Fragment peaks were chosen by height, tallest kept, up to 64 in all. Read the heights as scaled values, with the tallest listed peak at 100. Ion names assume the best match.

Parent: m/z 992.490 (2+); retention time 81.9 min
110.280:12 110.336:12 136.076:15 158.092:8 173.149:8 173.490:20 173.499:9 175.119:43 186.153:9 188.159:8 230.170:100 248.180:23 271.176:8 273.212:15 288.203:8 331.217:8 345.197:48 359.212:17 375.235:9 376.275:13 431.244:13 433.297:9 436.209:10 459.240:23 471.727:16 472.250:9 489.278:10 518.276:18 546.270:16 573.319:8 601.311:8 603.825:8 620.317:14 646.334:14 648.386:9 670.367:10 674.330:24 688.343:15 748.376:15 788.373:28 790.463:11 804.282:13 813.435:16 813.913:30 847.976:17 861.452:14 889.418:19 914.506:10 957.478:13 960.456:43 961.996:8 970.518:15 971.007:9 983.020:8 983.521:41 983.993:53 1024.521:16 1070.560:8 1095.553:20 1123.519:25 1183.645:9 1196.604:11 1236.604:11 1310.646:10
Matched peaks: tag ion at 230.17 | b_1 at 345.20 | b_7 at 960.46 | y_1 at 175.12 | b_5 at 788.37 | b_8 at 1123.52 | b_4 at 674.33 | b_2 at 459.24 | y_9 at 1095.55 | b_6 at 889.42 | a_3 at 518.28 | y_8 at 1024.52 | b_3 at 546.27 | y_6 at 748.38 | Y immonium at 136.08 | y_7 at 861.45 | a_4 at 646.33 | y_5 at 620.32 | a_2 at 431.24 | b_9 at 1236.60 | y_10 at 1196.60 | y_4 at 489.28 | y_11 at 1310.65 | y_4-NH3 at 472.25 | y_3 at 375.24 | y_2-NH3 at 271.18 | y_1-NH3 at 158.09 | y_2 at 288.20
Best candidate: (+229.16)-DNSQNTAYLQMNSLR, 99%
Theoretical neutral mass: 1982.9683 Da
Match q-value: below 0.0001
Measured neutral mass: 1982.965 Da
Order taken from the database: none

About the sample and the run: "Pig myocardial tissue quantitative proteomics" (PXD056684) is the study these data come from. The sample analysed here came from Sus scrofa domesticus. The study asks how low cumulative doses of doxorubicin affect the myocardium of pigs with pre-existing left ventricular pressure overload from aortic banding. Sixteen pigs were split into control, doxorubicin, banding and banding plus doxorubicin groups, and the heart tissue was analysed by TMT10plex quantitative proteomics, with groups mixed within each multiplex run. Recorded for this sample: strain: Large White; material: myocardial tissue. The enzyme used for digestion was trypsin. The mass spectrometer used was Orbitrap Fusion, with HCD as the fragmentation method.